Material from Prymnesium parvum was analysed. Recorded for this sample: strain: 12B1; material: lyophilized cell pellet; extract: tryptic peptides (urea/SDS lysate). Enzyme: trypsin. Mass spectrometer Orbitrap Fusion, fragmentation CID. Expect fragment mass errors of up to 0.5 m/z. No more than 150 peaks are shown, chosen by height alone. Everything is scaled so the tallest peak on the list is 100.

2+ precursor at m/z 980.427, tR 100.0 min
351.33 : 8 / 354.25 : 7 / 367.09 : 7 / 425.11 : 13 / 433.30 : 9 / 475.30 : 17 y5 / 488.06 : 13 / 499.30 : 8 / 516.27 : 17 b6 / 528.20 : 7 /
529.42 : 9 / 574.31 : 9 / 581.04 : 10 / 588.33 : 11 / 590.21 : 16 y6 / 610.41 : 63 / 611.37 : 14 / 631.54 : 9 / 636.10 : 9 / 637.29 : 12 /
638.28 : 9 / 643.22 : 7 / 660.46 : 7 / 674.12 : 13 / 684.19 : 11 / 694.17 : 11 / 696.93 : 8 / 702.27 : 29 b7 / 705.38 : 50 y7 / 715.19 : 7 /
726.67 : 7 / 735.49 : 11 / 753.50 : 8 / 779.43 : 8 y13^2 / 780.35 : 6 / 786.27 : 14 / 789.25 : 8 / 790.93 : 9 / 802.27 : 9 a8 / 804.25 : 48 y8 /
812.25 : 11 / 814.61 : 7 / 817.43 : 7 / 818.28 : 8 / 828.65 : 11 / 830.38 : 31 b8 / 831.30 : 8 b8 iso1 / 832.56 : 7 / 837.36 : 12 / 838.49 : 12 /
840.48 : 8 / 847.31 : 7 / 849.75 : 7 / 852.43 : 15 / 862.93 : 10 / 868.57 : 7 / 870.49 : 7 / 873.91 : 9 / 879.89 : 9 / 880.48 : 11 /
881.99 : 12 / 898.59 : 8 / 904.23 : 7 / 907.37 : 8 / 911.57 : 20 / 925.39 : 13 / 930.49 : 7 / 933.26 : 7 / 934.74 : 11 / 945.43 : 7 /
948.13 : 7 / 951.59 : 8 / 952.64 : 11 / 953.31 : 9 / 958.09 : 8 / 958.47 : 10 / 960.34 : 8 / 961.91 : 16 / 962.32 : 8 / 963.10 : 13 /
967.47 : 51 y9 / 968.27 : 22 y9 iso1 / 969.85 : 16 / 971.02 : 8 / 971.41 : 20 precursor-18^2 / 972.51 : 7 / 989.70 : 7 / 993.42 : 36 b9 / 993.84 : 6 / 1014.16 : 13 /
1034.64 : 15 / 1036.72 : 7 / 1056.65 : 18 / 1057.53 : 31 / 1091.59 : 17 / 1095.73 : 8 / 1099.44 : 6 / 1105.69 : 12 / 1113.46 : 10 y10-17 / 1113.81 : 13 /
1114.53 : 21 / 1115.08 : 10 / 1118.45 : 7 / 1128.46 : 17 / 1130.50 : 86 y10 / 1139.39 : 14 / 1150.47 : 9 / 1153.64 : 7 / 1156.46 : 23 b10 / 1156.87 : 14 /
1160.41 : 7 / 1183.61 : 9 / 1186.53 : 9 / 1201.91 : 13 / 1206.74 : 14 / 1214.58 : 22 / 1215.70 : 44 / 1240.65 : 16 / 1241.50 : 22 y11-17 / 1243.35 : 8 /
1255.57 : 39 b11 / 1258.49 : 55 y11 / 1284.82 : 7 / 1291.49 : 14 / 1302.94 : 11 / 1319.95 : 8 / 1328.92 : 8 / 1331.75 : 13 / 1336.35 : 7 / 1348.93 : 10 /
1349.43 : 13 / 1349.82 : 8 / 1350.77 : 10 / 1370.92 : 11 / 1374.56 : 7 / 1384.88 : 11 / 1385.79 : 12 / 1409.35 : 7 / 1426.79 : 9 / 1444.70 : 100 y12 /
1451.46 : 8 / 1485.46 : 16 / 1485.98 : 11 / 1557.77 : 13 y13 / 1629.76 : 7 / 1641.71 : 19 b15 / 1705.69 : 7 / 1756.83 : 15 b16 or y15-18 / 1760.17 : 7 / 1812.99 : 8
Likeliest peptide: AGGGC(cam)LWQYYVDDGVDGK
Confidence in the match: 0.99
Mods: carbamidomethylation on C5 | Backbone bonds with an ion: 10 of 17 | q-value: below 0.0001 | Residues the ladder does not order: A1-C5, G14-V15, D16-K18